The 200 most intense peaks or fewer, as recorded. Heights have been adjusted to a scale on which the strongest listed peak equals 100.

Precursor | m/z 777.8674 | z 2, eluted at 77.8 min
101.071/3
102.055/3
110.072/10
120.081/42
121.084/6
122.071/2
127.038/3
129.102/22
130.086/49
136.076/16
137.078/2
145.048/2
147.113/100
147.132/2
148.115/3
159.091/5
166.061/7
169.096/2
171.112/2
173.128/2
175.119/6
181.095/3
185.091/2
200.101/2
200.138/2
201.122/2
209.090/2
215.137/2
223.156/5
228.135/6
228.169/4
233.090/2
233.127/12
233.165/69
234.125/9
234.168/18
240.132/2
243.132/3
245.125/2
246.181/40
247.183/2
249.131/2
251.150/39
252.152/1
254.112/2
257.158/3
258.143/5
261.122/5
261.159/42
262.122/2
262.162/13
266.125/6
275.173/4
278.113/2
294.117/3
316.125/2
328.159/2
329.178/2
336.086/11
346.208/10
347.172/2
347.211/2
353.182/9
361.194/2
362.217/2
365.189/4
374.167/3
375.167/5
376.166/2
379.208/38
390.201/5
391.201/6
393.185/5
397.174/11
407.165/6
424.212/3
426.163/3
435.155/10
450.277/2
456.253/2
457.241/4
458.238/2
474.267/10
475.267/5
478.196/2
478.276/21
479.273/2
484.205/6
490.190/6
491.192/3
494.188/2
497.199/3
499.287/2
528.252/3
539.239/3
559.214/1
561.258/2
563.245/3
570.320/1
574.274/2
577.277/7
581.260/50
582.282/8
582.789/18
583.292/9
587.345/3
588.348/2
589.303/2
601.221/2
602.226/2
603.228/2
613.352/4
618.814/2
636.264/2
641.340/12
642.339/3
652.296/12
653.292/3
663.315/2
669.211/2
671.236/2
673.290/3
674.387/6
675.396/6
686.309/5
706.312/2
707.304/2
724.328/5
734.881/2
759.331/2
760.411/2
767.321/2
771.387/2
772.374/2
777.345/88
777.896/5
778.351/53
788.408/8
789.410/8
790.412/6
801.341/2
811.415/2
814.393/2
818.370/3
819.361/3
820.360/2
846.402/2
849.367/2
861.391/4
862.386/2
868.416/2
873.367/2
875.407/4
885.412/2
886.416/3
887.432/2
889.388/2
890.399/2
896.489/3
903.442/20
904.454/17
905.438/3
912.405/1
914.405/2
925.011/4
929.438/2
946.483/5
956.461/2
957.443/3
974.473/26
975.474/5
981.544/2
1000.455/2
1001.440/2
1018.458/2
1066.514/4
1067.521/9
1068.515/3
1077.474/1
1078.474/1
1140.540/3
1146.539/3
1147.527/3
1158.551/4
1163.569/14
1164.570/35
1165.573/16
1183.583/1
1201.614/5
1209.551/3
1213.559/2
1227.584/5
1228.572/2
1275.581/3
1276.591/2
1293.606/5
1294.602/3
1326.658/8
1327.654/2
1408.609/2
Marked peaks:
147.113	y1 +K
246.181	y2 +V
397.174	y3 +C[+47.9847]
484.205	y4 +S
581.260	y5 +P
652.296	y6 +A
767.321	y7 +D
251.150	b2 +LH
379.208	b3 +Q
478.276	b4 +V
641.340	b5 +Y
788.408	b6 +F
903.442	b7 +D
974.473	b8 +A
1158.551	b10 +PS
1408.609	b12 +C[+47.9847]V
129.102	y1-H2O
130.086	y1-NH3
228.169	y2-H2O
563.245	y5-H2O
361.194	b3-H2O
771.387	b6-NH3
886.416	b7-NH3
956.461	b8-H2O
957.443	b8-NH3
1140.540	b10-H2O
223.156	a2
760.411	a6
946.483	a8
169.096	int AP
185.091	int PS
200.138	int QV-CO
228.135	int QV
266.125	int HQ
336.086	int PSC[+47.9847]
391.201	int QVY
426.163	int YFD
435.155	int PSC[+47.9847]V
497.199	int YFDA
101.071	imm(Q)
110.072	imm(H)
120.081	imm(F)
136.076	imm(Y)
121.084	imm(F) isotope
137.078	imm(Y) isotope
148.115	y1 isotope
247.183	y2 isotope
252.152	b2 isotope
642.339	b5 isotope
789.410	b6 isotope
790.412	b6 2nd isotope
975.474	b8 isotope
Call: LHQVYFDAPSC[+47.9847]VK, probability 0.90
Intensity explained: 44%
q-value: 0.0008
Protein: Synaptophysin (Syp, Q62277)
Taxon: Mus musculus

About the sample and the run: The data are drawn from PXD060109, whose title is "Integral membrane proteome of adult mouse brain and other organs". The material is from Mus musculus. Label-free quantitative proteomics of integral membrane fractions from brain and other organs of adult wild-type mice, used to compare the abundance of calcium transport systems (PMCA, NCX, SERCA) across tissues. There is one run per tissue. Sample details: genotype: wild type; material: forebrain; extract: integral membrane fraction (carbonate-extracted); time: adult. Proteolysis was carried out with trypsin.